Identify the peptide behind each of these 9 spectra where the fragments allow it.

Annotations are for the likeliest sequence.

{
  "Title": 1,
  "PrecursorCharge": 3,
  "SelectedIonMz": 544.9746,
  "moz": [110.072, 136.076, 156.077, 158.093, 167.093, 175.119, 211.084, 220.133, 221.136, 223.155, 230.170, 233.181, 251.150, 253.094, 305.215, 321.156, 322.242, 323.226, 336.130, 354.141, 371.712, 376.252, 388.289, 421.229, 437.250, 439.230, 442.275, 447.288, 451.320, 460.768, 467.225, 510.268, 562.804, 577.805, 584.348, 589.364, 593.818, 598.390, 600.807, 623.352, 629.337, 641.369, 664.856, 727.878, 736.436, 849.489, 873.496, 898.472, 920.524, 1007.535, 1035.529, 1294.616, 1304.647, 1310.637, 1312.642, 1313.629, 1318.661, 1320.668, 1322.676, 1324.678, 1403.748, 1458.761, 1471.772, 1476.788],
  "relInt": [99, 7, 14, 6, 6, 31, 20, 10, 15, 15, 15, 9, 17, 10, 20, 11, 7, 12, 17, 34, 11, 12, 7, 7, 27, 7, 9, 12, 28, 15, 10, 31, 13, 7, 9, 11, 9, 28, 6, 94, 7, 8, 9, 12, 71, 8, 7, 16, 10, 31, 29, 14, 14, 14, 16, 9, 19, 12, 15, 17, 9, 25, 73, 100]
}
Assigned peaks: nothing assigned
Proposed peptide: unassigned

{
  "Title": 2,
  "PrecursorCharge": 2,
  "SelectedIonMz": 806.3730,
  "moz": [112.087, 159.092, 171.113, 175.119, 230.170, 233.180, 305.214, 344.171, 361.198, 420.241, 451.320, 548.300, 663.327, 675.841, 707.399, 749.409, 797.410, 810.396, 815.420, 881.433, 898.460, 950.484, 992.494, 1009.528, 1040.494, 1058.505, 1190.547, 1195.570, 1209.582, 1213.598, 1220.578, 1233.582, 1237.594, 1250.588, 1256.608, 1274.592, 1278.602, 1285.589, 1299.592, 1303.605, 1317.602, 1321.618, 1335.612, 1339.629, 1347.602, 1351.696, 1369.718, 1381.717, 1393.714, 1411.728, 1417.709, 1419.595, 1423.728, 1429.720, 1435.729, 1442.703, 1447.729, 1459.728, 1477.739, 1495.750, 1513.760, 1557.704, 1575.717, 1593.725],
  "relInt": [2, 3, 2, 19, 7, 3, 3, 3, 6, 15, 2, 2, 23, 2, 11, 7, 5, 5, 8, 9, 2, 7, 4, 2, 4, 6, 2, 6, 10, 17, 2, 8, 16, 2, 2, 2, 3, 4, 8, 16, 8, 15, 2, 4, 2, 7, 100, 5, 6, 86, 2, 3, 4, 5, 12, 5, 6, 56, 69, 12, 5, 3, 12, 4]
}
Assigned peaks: nothing assigned
Proposed peptide: no peptide assigned

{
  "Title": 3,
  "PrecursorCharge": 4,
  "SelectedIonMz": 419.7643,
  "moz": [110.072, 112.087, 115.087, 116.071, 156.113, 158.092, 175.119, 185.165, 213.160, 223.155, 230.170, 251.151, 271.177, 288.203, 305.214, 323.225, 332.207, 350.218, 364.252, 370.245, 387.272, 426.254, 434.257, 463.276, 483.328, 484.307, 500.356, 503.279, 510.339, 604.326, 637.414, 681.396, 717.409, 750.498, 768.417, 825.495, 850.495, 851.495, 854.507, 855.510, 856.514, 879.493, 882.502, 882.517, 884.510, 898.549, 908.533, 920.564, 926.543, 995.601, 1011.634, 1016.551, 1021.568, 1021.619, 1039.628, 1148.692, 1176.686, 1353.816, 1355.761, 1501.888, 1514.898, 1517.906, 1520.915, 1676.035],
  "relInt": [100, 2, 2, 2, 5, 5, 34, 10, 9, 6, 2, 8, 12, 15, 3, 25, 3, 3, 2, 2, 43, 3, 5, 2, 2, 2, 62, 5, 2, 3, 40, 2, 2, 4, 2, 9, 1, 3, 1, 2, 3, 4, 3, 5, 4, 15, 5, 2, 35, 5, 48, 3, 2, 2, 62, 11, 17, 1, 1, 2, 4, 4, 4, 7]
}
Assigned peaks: nothing assigned
Proposed peptide: none found

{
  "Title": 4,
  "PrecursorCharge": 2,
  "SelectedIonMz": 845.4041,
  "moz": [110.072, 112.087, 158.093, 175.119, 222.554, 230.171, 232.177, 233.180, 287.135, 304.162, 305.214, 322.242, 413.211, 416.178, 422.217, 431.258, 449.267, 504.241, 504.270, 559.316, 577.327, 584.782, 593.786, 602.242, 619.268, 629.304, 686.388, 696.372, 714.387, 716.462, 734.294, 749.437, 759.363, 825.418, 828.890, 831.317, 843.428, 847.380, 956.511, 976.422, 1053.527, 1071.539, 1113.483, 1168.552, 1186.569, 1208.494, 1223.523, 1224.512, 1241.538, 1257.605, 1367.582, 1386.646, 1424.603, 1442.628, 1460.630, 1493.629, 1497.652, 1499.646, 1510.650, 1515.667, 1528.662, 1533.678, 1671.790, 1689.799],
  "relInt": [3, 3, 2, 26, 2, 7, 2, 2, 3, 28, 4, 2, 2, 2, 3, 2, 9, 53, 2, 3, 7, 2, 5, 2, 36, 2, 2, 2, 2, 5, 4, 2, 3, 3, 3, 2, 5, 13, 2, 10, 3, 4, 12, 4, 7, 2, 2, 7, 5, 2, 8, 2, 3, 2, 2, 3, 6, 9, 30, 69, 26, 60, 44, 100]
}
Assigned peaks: nothing assigned
Proposed peptide: no reliable match

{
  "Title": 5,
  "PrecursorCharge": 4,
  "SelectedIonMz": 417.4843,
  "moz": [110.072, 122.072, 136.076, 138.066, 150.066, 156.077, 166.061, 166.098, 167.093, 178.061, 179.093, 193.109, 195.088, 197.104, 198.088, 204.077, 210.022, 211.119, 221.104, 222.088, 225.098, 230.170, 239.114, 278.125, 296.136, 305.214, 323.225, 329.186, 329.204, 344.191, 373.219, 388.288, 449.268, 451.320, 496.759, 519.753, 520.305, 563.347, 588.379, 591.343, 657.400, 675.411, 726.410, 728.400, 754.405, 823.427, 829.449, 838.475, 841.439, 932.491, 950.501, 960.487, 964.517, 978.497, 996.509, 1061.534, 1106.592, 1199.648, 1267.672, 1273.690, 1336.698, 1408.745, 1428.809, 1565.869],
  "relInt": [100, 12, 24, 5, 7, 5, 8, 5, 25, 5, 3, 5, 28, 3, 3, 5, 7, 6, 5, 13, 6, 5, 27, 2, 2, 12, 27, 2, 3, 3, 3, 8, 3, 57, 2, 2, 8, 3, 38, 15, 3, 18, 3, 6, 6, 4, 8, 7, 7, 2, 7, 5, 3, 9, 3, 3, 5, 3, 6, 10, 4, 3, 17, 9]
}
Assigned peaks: nothing assigned
Proposed peptide: unknown

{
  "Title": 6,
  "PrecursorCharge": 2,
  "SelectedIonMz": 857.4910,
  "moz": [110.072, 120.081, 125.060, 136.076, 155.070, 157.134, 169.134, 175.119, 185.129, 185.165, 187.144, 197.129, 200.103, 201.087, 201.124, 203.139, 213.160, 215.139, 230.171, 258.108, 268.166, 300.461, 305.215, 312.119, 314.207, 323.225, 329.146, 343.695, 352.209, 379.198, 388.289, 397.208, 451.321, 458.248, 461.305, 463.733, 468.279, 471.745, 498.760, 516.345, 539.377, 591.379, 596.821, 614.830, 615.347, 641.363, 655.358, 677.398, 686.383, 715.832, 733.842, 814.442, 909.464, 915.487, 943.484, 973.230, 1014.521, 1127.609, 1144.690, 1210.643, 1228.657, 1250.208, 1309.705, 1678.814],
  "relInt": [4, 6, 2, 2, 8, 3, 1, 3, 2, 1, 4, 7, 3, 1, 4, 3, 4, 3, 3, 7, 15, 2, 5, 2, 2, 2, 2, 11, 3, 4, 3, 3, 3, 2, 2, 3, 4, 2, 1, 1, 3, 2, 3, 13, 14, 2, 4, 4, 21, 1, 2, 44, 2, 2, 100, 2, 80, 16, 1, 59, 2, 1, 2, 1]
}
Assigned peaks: y2 +LA 203.139, b1 +[TMTpro]-Y 468.279, b2 +F 615.347, b3 +A 686.383, b4 +Q 814.442, b5 +E 943.484, b6 +A 1014.521, b7 +L 1127.609, b8 +T 1228.657, y2-H2O 185.129, b8-H2O 1210.643, b9-H2O 1309.705, a5 915.487, internal VL-CO 185.165, internal LT-CO 187.144, internal LT-H2O 197.129, internal AQ 200.103, internal EA 201.087, internal TV 201.124, internal VL 213.160, internal LT 215.139, internal QE 258.108, internal LTV 314.207, internal AQE 329.146, imm F 120.081, imm Y 136.076, whole tag 305.215
Proposed peptide: [TMTpro]-YFAQEALTVLALA
Reliability: high
Precursor error: +0.0 ppm; Source protein: Serine/threonine-protein phosphatase 2A 65 kDa regulatory subunit A alpha isoform (PPP2R1A, A0A9F2RB15)

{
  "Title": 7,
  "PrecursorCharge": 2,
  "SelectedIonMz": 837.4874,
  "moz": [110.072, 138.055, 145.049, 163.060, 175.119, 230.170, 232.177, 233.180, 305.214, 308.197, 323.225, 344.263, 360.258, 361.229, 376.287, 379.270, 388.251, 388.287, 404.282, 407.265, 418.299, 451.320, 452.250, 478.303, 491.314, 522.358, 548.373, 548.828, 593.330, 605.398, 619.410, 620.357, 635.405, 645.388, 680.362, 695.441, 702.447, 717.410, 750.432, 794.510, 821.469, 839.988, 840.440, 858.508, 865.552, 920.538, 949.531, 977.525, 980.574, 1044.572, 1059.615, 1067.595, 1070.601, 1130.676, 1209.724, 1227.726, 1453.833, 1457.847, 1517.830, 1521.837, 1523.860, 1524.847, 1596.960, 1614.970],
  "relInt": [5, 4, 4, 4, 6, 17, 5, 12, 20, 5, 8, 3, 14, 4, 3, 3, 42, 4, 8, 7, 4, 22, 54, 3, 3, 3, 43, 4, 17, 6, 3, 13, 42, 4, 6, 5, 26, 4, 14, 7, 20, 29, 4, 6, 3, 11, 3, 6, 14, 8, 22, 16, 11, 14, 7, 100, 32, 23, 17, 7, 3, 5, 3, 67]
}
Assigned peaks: nothing assigned
Proposed peptide: unknown

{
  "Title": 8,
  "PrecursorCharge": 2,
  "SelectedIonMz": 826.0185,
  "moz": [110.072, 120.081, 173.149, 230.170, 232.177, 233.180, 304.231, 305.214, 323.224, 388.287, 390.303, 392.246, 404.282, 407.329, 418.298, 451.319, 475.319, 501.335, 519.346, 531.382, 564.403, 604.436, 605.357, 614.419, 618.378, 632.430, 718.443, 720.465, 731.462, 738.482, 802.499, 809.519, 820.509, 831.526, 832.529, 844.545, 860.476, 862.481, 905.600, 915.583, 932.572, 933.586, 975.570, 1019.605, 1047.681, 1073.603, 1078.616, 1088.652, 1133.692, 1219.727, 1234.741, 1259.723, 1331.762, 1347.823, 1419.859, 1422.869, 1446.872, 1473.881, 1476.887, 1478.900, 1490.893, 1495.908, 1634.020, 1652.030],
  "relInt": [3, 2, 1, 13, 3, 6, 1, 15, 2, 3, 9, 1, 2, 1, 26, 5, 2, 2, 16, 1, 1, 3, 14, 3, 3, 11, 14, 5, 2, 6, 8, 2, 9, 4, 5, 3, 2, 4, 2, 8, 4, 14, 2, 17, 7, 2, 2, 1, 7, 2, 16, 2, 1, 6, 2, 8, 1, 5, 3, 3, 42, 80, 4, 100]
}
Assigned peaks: nothing assigned
Proposed peptide: no confident match

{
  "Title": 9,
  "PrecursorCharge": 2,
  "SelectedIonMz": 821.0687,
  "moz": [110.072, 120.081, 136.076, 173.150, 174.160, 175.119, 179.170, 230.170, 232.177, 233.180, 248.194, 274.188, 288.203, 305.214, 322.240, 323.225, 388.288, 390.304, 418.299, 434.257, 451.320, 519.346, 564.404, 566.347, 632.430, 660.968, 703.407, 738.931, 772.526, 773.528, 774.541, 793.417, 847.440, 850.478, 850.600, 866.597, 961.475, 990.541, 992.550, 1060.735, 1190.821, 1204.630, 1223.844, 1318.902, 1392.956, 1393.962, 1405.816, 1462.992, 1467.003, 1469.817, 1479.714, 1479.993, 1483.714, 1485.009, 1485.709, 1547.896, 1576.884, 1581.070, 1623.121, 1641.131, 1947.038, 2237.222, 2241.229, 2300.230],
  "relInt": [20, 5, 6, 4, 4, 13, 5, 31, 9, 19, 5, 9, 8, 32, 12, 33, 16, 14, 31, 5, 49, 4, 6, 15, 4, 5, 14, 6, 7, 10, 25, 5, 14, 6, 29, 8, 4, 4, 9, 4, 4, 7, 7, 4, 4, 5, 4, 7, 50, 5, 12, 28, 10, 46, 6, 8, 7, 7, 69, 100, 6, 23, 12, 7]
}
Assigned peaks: nothing assigned
Proposed peptide: unknown

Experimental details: Sample organism: Python bivittatus. Ventricle lysed in SDS buffer, reduced/alkylated, SP3 digestion with Lys-C/trypsin, TMTpro 16-plex labelling, high-pH reversed-phase fractionation into 12 fractions, nano C18 LC on Q Exactive HF-X, HCD MS2 data-dependent top-15. The enzyme used for digestion was trypsin. Instrument = Q Exactive HF-X. Charge deconvolution was applied to those fragments whose charge was readable.